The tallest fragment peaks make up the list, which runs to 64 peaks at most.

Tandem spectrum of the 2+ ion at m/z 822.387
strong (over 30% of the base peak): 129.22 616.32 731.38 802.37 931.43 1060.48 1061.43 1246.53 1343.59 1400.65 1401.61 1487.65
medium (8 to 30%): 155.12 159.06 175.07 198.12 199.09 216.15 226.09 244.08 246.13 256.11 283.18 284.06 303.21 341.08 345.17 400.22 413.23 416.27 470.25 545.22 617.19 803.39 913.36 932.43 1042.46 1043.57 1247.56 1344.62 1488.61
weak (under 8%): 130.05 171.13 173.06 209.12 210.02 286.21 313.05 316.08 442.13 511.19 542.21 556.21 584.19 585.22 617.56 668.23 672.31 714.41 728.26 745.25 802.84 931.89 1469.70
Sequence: (+57.02)-VSGPWEEADAEAVAR
P(correct): 85%
Chemical formula: C70H106N20O26
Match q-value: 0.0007
Precursor neutral mass: 1642.759 Da
Order not shown by the fragments: none
Matched peaks:
175.07 → y1
246.13 → y2
345.17 → y3
416.27 → y4
545.22 → y5
616.32 → y6
731.38 → y7
802.37 → y8
931.43 → y9
1060.48 → y10
1246.53 → y11
1343.59 → y12
672.31 → y12²⁺
1400.65 → y13
1487.65 → y14
244.08 → b2
584.19 → b5
913.36 → b8
714.41 → y7-NH3
1042.46 → y10-H2O
226.09 → b2-H2O
283.18 → b3-H2O
284.06 → b3-NH3
129.22 → a1
216.15 → a2
556.21 → a5
159.06 → Imm-W
617.19 → y6 isotope
1043.57 → y10-H2O isotope
1061.43 → y10 isotope
1247.56 → y11 isotope
1344.62 → y12 isotope
1401.61 → y13 isotope
1488.61 → y14 isotope

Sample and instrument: Digestion was done with trypsin. Fragmentation technique: HCD. Expect fragment mass errors of up to 0.5 m/z.